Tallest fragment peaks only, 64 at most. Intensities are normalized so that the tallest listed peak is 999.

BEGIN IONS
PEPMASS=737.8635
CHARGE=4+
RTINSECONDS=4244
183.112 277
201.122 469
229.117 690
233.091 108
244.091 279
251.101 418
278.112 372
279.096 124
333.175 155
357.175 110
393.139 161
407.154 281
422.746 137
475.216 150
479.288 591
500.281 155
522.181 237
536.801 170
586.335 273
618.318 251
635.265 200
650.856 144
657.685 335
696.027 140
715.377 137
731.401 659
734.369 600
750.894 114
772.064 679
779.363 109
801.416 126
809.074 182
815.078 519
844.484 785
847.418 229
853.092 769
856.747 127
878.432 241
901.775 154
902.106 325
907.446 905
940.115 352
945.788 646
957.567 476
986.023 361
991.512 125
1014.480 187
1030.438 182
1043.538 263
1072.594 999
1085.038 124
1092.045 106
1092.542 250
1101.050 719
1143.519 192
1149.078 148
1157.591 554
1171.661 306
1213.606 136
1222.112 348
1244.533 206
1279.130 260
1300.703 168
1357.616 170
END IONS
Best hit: IDYNEIDDNRVTAEEVDILLREGEK
Confidence: almost certain
Formula: C125H202N34O48 | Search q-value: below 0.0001 | Measured neutral mass: 2947.425 Da | Order not shown by the fragments: N9-V11, R21-E22, G23-K25
Peaks accounted for:
1072.594 y9
907.446 y23^3+
844.484 y7
853.092 y22^3+
1101.050 y19^2+
229.117 b2
772.064 y20^3+
731.401 y6
945.788 y24^3+
734.369 y19^3+
479.288 y8^2+
1157.591 y20^2+
815.078 y21^3+
957.567 y8
201.122 a2
251.101 DY-CO internal
278.112 YN internal
986.023 y17^2+
1222.112 y21^2+
657.685 y17^3+
1171.661 y10
407.154 YNE internal
244.091 NE internal
586.335 y10^2+
1043.538 y18^2+
1279.130 y22^2+
618.318 y5
1092.542 y19-NH3^2+
522.181 DYNE internal
635.265 b5
536.801 y9^2+
1300.703 y11
393.139 DYN internal
333.175 y3
1149.078 y20-NH3^2+
650.856 y11^2+
696.027 y18^3+
715.377 y12^2+
422.746 y7^2+
1213.606 y21-NH3^2+
801.416 y14^2+
279.096 DY internal
750.894 y13^2+
357.175 NEI internal
1092.045 y19-H2O^2+

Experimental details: enzyme=trypsin. MS2 spectra: HCD, acquired on Orbitrap Fusion Lumos.